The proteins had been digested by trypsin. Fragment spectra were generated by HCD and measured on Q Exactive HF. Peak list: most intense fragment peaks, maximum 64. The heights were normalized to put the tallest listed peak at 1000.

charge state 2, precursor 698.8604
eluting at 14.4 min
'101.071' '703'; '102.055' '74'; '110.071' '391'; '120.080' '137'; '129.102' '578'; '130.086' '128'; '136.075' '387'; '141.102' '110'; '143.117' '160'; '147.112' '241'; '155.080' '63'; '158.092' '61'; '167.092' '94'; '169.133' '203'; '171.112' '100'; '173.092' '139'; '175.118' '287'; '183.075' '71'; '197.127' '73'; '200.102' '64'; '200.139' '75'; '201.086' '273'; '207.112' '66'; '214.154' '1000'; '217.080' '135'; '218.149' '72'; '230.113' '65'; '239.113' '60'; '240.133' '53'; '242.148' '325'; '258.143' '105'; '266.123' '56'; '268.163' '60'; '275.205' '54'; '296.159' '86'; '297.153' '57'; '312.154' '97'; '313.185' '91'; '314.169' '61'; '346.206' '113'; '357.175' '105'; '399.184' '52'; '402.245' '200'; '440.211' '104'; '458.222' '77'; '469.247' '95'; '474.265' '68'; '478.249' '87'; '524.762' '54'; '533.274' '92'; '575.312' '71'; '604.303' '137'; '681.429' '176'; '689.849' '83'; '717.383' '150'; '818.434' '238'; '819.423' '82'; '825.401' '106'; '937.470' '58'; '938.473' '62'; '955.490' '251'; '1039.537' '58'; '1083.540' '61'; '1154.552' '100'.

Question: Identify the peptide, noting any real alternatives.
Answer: EALQHTLSDLNR [99%]

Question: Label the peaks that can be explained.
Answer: 101.071 [immonium Q]; 102.055 [a1]; 110.071 [immonium H]; 158.092 [y1-NH3]; 173.092 [a2]; 175.118 [y1]; 183.075 [b2-H2O]; 201.086 [b2]; 296.159 [b3-H2O]; 313.185 [int. ALQ]; 314.169 [b3]; 402.245 [y3]; 469.247 [y8-H2O^2+]; 478.249 [y8^2+]; 533.274 [y9-H2O^2+]; 604.303 [y5]; 689.849 [p-H2O^2+]; 717.383 [y6]; 818.434 [y7]; 937.470 [y8-H2O]; 938.473 [y8-NH3]; 955.490 [y8]; 1083.540 [y9]

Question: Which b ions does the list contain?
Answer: b2 and b3.

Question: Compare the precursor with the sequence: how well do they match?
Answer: The calculated m/z comes out at 698.8626, for an error of -3.1 ppm.

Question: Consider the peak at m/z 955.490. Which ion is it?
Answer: m/z 955.490 is labelled y8, which refers to the last 8 residues (HTLSDLNR), charge 1+.